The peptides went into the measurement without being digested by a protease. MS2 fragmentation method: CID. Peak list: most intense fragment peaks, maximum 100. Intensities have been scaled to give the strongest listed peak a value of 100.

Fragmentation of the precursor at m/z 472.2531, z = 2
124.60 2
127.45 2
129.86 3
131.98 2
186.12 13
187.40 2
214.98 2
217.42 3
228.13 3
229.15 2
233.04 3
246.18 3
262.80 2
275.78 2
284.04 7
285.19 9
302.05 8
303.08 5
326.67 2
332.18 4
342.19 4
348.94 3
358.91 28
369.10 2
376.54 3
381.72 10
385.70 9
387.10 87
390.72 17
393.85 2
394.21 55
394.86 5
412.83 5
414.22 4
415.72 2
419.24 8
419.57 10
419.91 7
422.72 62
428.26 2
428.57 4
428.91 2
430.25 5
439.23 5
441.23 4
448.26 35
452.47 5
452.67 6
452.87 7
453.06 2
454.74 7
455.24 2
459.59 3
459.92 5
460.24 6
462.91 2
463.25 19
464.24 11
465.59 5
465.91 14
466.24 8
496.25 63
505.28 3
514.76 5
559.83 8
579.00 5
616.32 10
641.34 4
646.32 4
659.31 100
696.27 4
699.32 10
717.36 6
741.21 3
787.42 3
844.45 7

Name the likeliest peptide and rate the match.
VGKYGTRY, probability 0.99

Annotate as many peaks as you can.
- y3, 439.23
- y4, 496.25
- y5, 659.31
- y6(2+), 394.21
- y7(2+), 422.72
- b3, 285.19
- b4, 448.26
- b5, 505.28
- b7(2+), 381.72
- y6-NH3(2+), 385.70
- b4-H2O, 430.25
- parent-H2O(2+), 463.25
- internal-GK, 186.12